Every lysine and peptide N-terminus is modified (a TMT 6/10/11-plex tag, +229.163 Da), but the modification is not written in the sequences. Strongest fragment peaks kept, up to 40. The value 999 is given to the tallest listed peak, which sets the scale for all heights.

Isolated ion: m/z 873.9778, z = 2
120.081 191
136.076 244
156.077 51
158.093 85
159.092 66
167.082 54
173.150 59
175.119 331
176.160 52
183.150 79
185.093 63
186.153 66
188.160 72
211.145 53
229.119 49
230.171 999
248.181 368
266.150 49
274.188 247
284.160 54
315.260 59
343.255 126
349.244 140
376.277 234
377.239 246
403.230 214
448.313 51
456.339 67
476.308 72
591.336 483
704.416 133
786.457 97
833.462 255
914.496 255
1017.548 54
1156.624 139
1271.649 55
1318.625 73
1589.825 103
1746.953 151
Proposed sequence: FVDLEPTVVDEVR
How sure: 0.99
Formula: C76[13C]4H128N17[15N]O25
Mass error: +0.5 ppm
Share of listed intensity explained: 66%
Bonds covered: 8 of 12
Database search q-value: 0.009
Stretches of unproven order: P6-D10
Fragment ions:
mz,ion
230.171,tag ion
591.336,b3
175.119,y1
833.462,b5
914.496,y8
274.188,y2
377.239,b1
403.230,y3
120.081,imm(F)
1746.953,precursor
349.244,a1
1156.624,y10
704.416,b4
158.093,y1-NH3
476.308,b2
1271.649,y11
448.313,a2
229.119,internal DL

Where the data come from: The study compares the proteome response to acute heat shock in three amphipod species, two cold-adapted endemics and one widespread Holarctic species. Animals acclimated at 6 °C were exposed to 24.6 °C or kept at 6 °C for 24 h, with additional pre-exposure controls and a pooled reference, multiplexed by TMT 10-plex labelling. The sample: organism: Eulimnogammarus verrucosus; material: whole body; mixed conditions: heat shock (24.6 °C, 24 h), control 6 °C before and after exposition, pooled reference. Digestion enzyme: trypsin. Data were collected on Q Exactive. These are deconvoluted peaks, so an ion of higher charge, the precursor included, can appear at its 1+ m/z.